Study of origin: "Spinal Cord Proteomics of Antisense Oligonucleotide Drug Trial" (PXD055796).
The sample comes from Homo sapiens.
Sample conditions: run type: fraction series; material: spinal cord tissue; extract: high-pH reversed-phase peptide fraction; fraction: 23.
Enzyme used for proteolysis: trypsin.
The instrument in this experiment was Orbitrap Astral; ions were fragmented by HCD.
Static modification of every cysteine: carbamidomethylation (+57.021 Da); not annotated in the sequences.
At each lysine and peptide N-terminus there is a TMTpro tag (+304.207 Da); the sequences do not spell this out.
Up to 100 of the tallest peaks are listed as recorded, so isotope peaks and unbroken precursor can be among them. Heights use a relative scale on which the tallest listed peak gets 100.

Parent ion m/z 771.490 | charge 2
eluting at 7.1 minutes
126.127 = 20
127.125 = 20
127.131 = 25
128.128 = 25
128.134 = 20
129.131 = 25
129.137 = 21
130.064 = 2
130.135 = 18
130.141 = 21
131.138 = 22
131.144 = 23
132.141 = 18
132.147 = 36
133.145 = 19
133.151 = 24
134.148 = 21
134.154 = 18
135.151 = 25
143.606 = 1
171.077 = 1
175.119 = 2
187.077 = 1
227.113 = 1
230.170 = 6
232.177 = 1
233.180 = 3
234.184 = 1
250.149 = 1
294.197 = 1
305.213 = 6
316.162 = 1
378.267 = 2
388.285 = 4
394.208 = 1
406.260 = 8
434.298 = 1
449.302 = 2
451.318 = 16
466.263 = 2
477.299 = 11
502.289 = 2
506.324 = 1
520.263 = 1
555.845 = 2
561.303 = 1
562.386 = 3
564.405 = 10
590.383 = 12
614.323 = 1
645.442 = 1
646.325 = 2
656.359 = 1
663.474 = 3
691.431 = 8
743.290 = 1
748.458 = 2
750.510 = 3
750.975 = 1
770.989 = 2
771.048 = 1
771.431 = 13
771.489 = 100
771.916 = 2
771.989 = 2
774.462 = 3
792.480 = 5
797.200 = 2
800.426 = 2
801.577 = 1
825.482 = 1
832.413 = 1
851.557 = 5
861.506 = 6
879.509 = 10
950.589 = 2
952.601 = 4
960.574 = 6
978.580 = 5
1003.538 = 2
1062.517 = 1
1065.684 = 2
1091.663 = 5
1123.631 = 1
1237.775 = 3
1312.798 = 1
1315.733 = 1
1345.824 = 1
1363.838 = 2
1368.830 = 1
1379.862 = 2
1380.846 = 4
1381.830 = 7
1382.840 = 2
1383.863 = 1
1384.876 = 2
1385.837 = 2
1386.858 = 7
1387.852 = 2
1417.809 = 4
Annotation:
  451.318 y1 +K
  564.405 y2 +L
  663.474 y3 +V
  750.510 y4 +S
  851.557 y5 +T
  952.601 y6 +T
  1065.684 y7 +L
  406.260 b1 +T
  477.299 b2 +A
  590.383 b3 +L
  691.431 b4 +T
  792.480 b5 +T
  879.509 b6 +S
  978.580 b7 +V
  1091.663 b8 +L
  434.298 y1-NH3
  774.462 b5-H2O
  861.506 b6-H2O
  960.574 b7-H2O
  378.267 a1
  449.302 a2
  562.386 a3
  950.589 a7
  771.489 prec++
  305.213 cleaved tag
  126.127 tag reporter
  127.125 tag reporter
  127.131 tag reporter
  128.128 tag reporter
  128.134 tag reporter
  129.131 tag reporter
  129.137 tag reporter
  130.135 tag reporter
  130.141 tag reporter
  131.138 tag reporter
  131.144 tag reporter
  132.141 tag reporter
  132.147 tag reporter
  133.145 tag reporter
  133.151 tag reporter
  134.148 tag reporter
  134.154 tag reporter
  135.151 tag reporter
  771.989 prec++ isotope
Suggested sequence: TALTTSVLK (confidence 0.99)
PTMs: only the fixed ones
Elemental formula: C57[13C]14H126N12[15N]4O20
Calculated mass: 1540.9685 Da
Share of listed intensity explained: 84%
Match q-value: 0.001
From protein: CD81 antigen (CD81, P60033)
Residues: 163-171
Neutral mass: 1540.965 Da
Residues whose order the peaks leave open: none